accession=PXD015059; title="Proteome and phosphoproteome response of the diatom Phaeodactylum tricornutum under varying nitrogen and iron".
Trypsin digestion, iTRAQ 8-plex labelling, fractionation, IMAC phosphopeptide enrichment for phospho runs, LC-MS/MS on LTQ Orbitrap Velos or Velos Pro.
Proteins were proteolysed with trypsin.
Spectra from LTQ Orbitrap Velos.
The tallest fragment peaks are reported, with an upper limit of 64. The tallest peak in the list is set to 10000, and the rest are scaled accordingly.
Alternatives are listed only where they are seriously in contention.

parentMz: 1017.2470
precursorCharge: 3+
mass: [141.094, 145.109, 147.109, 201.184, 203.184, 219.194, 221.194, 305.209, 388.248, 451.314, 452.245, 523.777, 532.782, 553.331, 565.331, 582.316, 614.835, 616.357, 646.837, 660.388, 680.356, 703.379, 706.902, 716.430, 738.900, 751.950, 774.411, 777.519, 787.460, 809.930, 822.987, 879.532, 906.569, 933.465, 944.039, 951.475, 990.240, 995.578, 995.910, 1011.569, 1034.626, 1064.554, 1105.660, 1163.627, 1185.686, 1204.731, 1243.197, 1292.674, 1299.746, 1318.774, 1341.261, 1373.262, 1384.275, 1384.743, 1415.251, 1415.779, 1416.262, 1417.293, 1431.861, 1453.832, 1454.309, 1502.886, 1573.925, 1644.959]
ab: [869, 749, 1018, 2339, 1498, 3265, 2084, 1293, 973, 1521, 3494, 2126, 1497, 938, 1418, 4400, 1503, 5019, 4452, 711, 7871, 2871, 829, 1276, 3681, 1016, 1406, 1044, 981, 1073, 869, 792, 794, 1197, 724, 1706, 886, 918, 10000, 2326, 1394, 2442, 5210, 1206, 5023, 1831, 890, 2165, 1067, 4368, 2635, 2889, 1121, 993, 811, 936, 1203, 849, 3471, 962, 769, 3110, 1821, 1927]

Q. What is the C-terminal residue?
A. K = lysine.

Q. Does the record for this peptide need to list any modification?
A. Yes, it carries an iTRAQ 8-plex tag on the N-terminus, oxidation on M1 and an iTRAQ 8-plex tag on K23.

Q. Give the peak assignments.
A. 451.314 -> y1 +K(+304.21), 777.519 -> y4 +VAR, 906.569 -> y5 +E, 1034.626 -> y6 +Q, 1105.660 -> y7 +A, 553.331 -> y7++, 1204.731 -> y8 +V, 1318.774 -> y9 +N, 1431.861 -> y10 +L, 716.430 -> y10++, 1502.886 -> y11 +A, 751.950 -> y11++, 1573.925 -> y12 +A, 787.460 -> y12++, 1644.959 -> y13 +A, 822.987 -> y13++, 879.532 -> y14++ +L, 944.039 -> y15++ +E, 1185.686 -> y20++, 1243.197 -> y21++ +D, 1299.746 -> y22++ +I, 452.245 -> b1 +(+304.21)-M(+15.99), 565.331 -> b2 +I, 680.356 -> b3 +D, 951.475 -> b6 +PSS, 1064.554 -> b7 +L, 1163.627 -> b8 +V, 1292.674 -> b9 +E, 616.357 -> b3-CH4SO, 933.465 -> b6-H2O, 995.910 -> prec-CH4SO+++, 1011.569 -> prec-NH3+++

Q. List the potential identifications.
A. (+304.21)-M(+15.99)IDPSSLVELAAALNVAQEVARK(+304.21)
Reliability: 0.99

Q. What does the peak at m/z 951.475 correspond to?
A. The ion observed at m/z 951.475 is b6. It represents the first 6 residues (MIDPSS), charge 1+.

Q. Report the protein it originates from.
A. TNase-like domain-containing protein (PHATRDRAFT_50440, B7GE46), residues 924 to 946.

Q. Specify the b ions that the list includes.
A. b1, b2, b3, b6, b7, b8 and b9.